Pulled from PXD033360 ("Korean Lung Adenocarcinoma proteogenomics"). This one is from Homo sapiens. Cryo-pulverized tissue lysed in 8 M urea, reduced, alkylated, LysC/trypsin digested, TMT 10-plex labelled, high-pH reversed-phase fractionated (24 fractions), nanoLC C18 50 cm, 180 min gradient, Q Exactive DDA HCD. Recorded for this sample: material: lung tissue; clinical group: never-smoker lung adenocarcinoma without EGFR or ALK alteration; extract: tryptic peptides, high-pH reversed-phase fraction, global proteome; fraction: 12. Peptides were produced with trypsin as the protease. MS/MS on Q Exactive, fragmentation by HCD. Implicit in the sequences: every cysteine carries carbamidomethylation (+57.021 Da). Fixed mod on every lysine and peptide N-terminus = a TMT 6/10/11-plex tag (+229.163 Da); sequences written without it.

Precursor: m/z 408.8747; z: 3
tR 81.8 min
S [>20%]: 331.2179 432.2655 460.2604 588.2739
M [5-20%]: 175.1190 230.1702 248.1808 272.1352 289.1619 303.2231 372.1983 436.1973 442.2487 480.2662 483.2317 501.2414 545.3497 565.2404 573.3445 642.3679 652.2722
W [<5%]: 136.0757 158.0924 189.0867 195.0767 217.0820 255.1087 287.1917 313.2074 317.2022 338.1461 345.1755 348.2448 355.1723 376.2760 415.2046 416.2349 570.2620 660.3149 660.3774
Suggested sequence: TEISEM(+15.99)NR (prob. 0.99)
Mods: oxidation on M6 | Calculated monoisotopic mass: 1223.6019 Da | Precursor mass error: +0.3 ppm | Cleavages seen: 7 of 7 | Source protein: Keratin, type II cytoskeletal 8 (KRT8, P05787) | Location: 305-312 | Organism: Homo sapiens | Order not shown by the fragments: none
Peak identities:
* 460.26 = b2
* 588.27 = y5-CH4SO
* 432.27 = a2
* 331.22 = b1
* 372.20 = y3-CH4SO
* 230.17 = cleaved tag
* 175.12 = y1
* 501.24 = y4-CH4SO
* 573.34 = b3
* 436.20 = y3
* 652.27 = y5
* 289.16 = y2
* 303.22 = a1
* 545.35 = a3
* 272.14 = y2-NH3
* 565.24 = y4
* 642.37 = b4-H2O
* 442.25 = b2-H2O
* 158.09 = y1-NH3
* 189.09 = int(SE-CO)
* 217.08 = int(SE)
* 660.38 = b4